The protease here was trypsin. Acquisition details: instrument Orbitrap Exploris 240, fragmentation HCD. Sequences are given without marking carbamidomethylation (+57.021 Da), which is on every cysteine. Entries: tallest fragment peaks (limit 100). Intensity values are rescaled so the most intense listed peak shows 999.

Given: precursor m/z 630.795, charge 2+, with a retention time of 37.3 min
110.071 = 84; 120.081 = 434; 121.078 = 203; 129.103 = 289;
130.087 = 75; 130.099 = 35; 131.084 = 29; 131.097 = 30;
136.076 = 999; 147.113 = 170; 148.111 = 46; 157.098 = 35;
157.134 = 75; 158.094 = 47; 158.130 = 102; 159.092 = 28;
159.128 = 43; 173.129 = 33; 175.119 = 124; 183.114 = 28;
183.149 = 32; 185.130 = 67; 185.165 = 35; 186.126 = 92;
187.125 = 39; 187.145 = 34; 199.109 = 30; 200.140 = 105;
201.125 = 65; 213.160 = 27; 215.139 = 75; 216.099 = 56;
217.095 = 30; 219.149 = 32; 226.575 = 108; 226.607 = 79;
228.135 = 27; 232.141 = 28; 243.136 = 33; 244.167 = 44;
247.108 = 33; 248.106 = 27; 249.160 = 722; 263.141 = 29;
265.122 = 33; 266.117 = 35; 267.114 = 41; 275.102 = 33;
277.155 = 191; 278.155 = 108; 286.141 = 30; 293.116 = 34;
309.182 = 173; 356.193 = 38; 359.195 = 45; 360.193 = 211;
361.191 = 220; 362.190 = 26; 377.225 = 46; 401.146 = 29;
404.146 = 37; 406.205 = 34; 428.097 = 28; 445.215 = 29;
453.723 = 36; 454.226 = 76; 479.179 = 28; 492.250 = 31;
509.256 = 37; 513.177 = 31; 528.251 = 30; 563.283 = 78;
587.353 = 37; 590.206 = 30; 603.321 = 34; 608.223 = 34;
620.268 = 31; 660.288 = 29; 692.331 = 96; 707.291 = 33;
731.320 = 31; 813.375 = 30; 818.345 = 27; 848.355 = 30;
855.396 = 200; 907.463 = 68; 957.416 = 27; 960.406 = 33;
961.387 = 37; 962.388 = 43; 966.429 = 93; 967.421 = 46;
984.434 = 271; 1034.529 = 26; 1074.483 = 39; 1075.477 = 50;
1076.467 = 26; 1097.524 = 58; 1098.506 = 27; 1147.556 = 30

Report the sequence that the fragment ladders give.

A neutral mass of 1259.575 Da follows from the precursor at m/z 630.795 with charge 2+.

Reading the y ions from the C-terminus, with water plus a proton (19.018) as the start:
y1 147.113: +128.095 = K
y2 278.155: +131.042 = M
y3 377.225: +99.070 = V
y4 492.250: +115.025 = D
y5 563.283: +71.033 = A
y6 692.331: +129.048 = E
y7 855.396: +163.065 = Y
y8 984.434: +129.038 = E
y9 1097.524: +113.090 = L/I
MH+ exceeds the last y ion by 163.06, corresponding to Y

The peptide YLEYEADVMK is the match, with a theoretical mass of 1259.574 Da. The ladders do not distinguish L from I.

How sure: firm, 99%
Peaks accounted for: y1-H2O (129.103) | y1-NH3 (130.087) | Y immonium (136.076) | y1 (147.113) | internal LE-CO (215.139) | internal LE (243.136) | a2 (249.160) | internal EY-H2O (275.102) | b2 (277.155) | y2 (278.155) | internal ADV (286.141) | internal EY (293.116) | y3-NH3 (360.193) | y3 (377.225) | internal YEAD (479.179) | y4 (492.250) | y5 (563.283) | y6 (692.331) | y7 (855.396) | y8-H2O (966.429) | y8 (984.434) | y9 (1097.524)